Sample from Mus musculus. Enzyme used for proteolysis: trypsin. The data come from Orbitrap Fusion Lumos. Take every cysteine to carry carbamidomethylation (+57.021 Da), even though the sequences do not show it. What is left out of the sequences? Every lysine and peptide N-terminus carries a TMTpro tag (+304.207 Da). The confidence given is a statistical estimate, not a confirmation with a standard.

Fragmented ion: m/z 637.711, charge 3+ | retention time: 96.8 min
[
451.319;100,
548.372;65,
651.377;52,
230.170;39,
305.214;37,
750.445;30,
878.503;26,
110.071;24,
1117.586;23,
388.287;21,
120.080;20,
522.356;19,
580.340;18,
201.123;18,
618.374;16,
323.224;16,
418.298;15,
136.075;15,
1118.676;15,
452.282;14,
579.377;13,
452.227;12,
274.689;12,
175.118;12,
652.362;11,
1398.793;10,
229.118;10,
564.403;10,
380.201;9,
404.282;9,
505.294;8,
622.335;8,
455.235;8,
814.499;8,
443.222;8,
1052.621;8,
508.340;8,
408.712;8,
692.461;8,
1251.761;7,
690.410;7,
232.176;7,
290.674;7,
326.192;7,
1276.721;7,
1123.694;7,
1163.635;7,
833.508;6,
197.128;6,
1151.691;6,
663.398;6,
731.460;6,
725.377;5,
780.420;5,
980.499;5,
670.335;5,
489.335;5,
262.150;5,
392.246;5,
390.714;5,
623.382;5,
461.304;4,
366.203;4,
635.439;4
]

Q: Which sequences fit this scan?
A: FQAVQISGLDPK
ID confidence: 99%

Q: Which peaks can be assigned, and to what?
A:
* 451.32 = y1
* 548.37 = y2
* 651.38 = b3
* 305.21 = tag ion
* 750.45 = b4
* 878.50 = b5
* 120.08 = imm F
* 580.34 = b2
* 452.28 = b1
* 274.69 = y2^2+
* 833.51 = y5
* 663.40 = y3
* 623.38 = a3

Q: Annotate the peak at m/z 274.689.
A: m/z 274.689 is y2^2+: the last 2 residues (PK), charge 2+.